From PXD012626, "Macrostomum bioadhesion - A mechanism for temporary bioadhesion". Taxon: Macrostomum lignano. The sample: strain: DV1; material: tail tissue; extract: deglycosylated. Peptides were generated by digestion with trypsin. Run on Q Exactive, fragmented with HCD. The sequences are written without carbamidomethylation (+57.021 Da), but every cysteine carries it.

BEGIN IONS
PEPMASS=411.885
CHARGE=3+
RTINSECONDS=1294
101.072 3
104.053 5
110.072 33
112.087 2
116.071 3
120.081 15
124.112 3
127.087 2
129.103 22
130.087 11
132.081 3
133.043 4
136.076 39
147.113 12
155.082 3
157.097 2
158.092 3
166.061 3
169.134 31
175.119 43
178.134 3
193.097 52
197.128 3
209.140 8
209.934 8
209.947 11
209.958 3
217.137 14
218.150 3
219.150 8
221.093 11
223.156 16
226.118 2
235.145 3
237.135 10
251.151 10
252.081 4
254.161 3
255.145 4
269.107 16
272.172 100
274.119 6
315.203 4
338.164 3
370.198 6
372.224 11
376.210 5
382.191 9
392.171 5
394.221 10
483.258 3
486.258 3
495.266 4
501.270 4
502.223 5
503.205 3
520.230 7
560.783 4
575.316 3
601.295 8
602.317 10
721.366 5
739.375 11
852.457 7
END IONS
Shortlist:
1. LMHIHTEGPAK [confident]
Modified residues: none
Molecular formula: C54H88N16O15S
Calculated mass: 1232.6336 Da
Matched intensity: 26%
Bond coverage: 9 of 10
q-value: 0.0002
Identified fragments:
| m/z | ion |
|---|---|
| 147.113 | y1 |
| 218.150 | y2 |
| 315.203 | y3 |
| 372.224 | y4 |
| 501.270 | y5 |
| 602.317 | y6 |
| 739.375 | y7 |
| 852.457 | y8 |
| 560.783 | y10²⁺ |
| 382.191 | b3 |
| 129.103 | y1-H2O |
| 130.087 | y1-NH3 |
| 483.258 | y5-H2O |
| 721.366 | y7-H2O |
| 486.258 | y9-H2O²⁺ |
| 217.137 | a2 |
| 226.118 | internal-GPA |
| 104.053 | immonium M |
| 110.072 | immonium H |